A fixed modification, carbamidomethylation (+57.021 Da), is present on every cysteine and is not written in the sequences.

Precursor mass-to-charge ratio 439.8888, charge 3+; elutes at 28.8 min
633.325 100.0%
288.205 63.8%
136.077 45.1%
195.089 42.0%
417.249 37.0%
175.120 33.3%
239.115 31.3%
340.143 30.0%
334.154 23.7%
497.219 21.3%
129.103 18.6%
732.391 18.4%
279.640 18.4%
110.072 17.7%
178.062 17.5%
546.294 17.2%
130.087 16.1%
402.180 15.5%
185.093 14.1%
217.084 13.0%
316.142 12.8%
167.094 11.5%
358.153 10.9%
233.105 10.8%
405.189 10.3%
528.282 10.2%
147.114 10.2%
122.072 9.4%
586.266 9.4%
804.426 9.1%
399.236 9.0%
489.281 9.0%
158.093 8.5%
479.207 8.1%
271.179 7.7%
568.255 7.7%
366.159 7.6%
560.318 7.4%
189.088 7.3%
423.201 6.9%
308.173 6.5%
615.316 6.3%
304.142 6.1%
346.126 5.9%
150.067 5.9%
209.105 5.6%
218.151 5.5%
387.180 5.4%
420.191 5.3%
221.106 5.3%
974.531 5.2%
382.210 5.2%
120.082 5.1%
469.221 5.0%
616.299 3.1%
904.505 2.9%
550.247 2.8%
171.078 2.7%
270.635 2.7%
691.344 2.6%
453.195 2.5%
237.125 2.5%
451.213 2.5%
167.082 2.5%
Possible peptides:
  [Acetyl]-AAHTYVSEELR (prob. 99%)
Molecular formula: C57H88N16O20
Taxon: Homo sapiens
Order not shown by the fragments: A1-A2, H3-T4
Peak annotations: immonium H at 110.072, immonium Y at 136.077, y1-NH3 at 158.093, b2-H2O at 167.082, y1 at 175.120, b2 at 185.093, internal SE-CO at 189.088, internal AH at 209.105, internal SE at 217.084, internal HT-H2O at 221.106, internal HT at 239.115, y2-NH3 at 271.179, y2 at 288.205, b3-H2O at 304.142, internal SEE at 346.126, y3-H2O at 399.236, internal HTY at 402.180, b4-H2O at 405.189, y3 at 417.249, b4 at 423.201, b8^2 at 451.213, y4-H2O at 528.282, y4 at 546.294, b5-H2O at 568.255, b5 at 586.266, y5-H2O at 615.316, y5-NH3 at 616.299, y5 at 633.325, y6 at 732.391

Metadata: Species of origin: Homo sapiens. Proteins were cut into peptides with trypsin. Fragmentation type: HCD.